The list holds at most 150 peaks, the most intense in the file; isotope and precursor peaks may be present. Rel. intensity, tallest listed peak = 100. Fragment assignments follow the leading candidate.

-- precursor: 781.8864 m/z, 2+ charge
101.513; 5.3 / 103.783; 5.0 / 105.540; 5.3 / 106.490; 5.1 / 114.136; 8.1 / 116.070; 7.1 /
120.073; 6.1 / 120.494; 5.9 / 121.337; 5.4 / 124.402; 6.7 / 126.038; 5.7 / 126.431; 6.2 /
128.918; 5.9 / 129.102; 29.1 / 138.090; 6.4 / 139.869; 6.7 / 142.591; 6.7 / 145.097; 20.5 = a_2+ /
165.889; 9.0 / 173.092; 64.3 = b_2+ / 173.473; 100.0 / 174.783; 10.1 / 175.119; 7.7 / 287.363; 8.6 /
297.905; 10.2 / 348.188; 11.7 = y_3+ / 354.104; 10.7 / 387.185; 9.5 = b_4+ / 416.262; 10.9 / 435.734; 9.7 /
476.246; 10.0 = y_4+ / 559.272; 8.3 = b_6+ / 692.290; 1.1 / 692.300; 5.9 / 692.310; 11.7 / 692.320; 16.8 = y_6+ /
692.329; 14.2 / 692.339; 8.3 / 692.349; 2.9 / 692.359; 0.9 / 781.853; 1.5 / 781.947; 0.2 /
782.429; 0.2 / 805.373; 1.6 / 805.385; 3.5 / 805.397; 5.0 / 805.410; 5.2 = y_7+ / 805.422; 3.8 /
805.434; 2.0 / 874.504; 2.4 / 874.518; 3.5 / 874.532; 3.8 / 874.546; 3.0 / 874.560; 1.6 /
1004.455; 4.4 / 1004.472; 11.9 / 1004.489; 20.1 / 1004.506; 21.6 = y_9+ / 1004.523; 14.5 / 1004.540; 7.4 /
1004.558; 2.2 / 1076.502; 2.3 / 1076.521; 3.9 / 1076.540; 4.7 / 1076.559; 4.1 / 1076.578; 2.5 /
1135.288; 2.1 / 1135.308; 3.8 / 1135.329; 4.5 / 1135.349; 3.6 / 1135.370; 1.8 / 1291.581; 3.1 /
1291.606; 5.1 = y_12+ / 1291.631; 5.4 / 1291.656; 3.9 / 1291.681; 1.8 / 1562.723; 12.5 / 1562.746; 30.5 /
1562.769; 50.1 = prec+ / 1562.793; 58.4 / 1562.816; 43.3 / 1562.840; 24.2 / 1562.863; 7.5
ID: TAVDTAAQISEQKSN
Match probability: 99%
Not ruled out: none in contention
Modifications: none; Error: -0.1 ppm; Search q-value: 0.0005; Protein match: HLA class I histocompatibility antigen, alpha chain E (HLA-E, P13747); Position in protein: 155-169; Residues whose order the peaks leave open: T1-A2, T5-A6, A7-Q8, S10-E11, K13-N15

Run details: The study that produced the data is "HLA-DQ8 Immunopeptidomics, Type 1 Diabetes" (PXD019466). Organism of origin: Homo sapiens. Recorded for this sample: material: B lymphoblastoid cells (EBV-transformed), HLA-DQ8 immunopurified peptides; extract: anti-HLA-DQ immunoaffinity, acid elution. The experiment did not involve protease digestion of the sample. Mass spectrometer used: Orbitrap Fusion.